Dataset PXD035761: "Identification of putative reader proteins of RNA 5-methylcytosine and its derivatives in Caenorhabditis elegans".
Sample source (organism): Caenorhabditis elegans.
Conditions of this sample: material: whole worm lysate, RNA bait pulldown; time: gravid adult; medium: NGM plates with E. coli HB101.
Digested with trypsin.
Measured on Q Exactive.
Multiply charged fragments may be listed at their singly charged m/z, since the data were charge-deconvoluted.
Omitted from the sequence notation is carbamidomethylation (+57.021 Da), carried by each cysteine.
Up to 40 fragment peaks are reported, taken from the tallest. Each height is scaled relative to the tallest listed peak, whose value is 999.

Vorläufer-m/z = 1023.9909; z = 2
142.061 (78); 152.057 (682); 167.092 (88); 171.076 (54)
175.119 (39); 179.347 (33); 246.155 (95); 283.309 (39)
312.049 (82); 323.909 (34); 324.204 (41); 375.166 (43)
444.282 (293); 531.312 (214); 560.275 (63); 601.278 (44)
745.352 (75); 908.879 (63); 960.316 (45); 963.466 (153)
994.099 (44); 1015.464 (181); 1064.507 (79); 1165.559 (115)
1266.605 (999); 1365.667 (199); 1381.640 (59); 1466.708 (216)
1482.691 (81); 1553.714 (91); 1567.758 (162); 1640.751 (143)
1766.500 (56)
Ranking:
#1 FGSTSTTVTTTTDTDSPLSK - 0.90
Mods: none
Chemical formula: C85H139N21O37
Theoretical neutral mass: 2045.9641 Da
Mass error: +1.5 ppm
Share of listed intensity explained: 57%
Bond coverage: 9 of 19
Source protein: CCHC-type domain-containing protein (C13F10.7, O01489)
Neutral mass: 2045.967 Da
Residues the ladder does not order: F1-S5, T12-D15, P17-K20
Annotation: 375.166 b4-H2O+; 444.282 y4+; 531.312 y5+; 963.466 y9+; 1015.464 p-NH3++; 1064.507 y10+; 1165.559 y11+; 1266.605 y12+; 1365.667 y13+; 1466.708 y14+; 1567.758 y15+